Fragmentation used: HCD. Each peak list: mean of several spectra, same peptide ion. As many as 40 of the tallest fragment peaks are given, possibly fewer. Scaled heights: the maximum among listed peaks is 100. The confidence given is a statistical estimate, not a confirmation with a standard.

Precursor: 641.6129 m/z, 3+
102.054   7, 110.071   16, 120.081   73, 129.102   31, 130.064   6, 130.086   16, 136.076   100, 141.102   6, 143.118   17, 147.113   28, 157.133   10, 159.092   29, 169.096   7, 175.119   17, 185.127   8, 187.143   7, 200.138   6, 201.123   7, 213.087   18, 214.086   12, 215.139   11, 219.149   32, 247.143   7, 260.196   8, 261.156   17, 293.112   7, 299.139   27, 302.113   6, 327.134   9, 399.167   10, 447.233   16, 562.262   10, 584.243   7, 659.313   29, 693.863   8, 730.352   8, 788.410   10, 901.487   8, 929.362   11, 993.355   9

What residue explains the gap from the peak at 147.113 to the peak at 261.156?
A gap of 114.043 fits asparagine (N), residue mass 114.043.

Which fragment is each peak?
y1 +K 147.113
y2 +N 261.156
y3 +W 447.233
y4 +D 562.262
y5 +P 659.313
y6 +A 730.352
b2 +VF 247.143
b8 993.355
y1-H2O 129.102
y1-NH3 130.086
b8-CH4SO 929.362
a2 219.149
int AP-CO 141.102
int LA-CO 157.133
int AP 169.096
int LA 185.127
int SL 201.123
int PD 213.087
int DW 302.113
int PDW 399.167
immonium E 102.054
immonium F 120.081
immonium W 159.092

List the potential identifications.
#1 VFM[+15.9949]ADFEDSLAPDWNK + a sodium ion in place of a proton (+21.982 Da) (site open)	99%

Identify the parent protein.
Malate synthase A (aceB, P08997), residues 113 to 128.